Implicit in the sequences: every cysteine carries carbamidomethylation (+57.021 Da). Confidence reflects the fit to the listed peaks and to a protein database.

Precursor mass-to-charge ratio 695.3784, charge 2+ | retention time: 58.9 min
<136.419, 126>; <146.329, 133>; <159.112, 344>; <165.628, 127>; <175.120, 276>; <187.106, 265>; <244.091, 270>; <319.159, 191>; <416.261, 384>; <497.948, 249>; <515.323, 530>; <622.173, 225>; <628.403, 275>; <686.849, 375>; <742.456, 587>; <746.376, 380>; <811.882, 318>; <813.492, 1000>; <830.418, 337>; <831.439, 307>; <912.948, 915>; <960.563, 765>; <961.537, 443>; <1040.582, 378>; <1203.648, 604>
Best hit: SVDQFANLVLQR [99%]
Modifications: none; Monoisotopic mass: 1388.7412 Da; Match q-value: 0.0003; Neutral mass: 1388.742 Da
Peaks accounted for: 813.492 = y7 | 960.563 = y8 | 1203.648 = y10 | 742.456 = y6 | 515.323 = y4 | 416.261 = y3 | 159.112 = a2 | 175.120 = y1 | 628.403 = y5 | 244.091 = int. DQ | 187.106 = b2

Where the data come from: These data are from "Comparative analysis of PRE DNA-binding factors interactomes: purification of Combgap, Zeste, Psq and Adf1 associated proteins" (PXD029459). The sample was taken from Drosophila melanogaster. Recorded for this sample: strain: S2 cells; material: nuclear extract; extract: immunoprecipitation eluate. Proteins were cut into peptides with trypsin. The mass spectrometer used for acquisition was Orbitrap Fusion Lumos.